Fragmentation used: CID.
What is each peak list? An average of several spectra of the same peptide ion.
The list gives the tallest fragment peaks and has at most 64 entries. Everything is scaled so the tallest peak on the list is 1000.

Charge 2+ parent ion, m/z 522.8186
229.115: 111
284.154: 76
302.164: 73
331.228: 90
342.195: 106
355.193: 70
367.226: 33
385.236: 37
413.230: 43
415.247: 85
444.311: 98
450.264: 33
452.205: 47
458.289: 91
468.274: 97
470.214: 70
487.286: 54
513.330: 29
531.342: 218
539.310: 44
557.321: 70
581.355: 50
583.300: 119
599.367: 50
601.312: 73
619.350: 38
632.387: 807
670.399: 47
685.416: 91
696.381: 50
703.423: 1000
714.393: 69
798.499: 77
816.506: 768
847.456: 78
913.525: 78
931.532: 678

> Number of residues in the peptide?
Peptide length = 10 residues.

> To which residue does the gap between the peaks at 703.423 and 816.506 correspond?
Between the peaks lies a gap of 113.083, matching leucine or isoleucine (L/I), for which the residue mass is 113.084.

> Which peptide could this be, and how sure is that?
LDLATSLLAK, 0.99

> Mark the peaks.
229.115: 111 [b2]
284.154: 76 [int(TSL-H2O)]
302.164: 73 [int(TSL)]
331.228: 90 [y3]
342.195: 106 [b3]
355.193: 70 [unknown]
367.226: 33 [unknown]
385.236: 37 [a4]
413.230: 43 [b4]
415.247: 85 [int(TSLL)]
444.311: 98 [y4]
450.264: 33 [unknown]
452.205: 47 [unknown]
458.289: 91 [unknown]
468.274: 97 [unknown]
470.214: 70 [unknown]
487.286: 54 [unknown]
513.330: 29 [y5-H2O]
531.342: 218 [y5]
539.310: 44 [unknown]
557.321: 70 [unknown]
581.355: 50 [unknown]
583.300: 119 [b6-H2O]
599.367: 50 [unknown]
601.312: 73 [b6]
619.350: 38 [unknown]
632.387: 807 [y6]
670.399: 47 [unknown]
685.416: 91 [y7-H2O]
696.381: 50 [b7-H2O]
703.423: 1000 [y7]
714.393: 69 [b7]
798.499: 77 [y8-H2O]
816.506: 768 [y8]
847.456: 78 [unknown]
913.525: 78 [y9-H2O]
931.532: 678 [y9]